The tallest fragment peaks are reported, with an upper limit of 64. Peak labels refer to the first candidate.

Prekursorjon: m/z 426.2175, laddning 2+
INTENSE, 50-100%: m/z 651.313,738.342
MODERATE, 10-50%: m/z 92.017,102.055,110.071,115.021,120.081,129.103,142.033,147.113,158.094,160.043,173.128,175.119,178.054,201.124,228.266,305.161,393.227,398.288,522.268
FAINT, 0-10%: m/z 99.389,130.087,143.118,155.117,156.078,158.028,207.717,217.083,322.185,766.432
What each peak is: {"y1 +R": 175.119, "y2 +F": 322.185, "y3 +A": 393.227, "y4 +E": 522.268, "y5 +E": 651.313, "y6 +S": 738.342, "b2 +LS": 201.124, "y1-NH3": 158.094, "y2-NH3": 305.161, "a2": 173.128, "internal SE": 217.083, "E immonium": 102.055, "F immonium": 120.081}
Top hit: LSEEAFR
Est. probability: 0.99
Modifications: none
Elemental formula: C37H58N10O13
Calculated monoisotopic mass: 850.4185 Da
Share of listed intensity explained: 57%
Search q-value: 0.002
Protein match: Leucine-rich repeat-containing protein 15-like (LOC112455879, A0A6J1PXB3)
Measured neutral mass: 850.420 Da
Order taken from the database: none

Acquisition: Derived from Temnothorax nylanderi. For digestion, trypsin was used. Peptides were fragmented with HCD and the spectra were recorded on Q Exactive HF.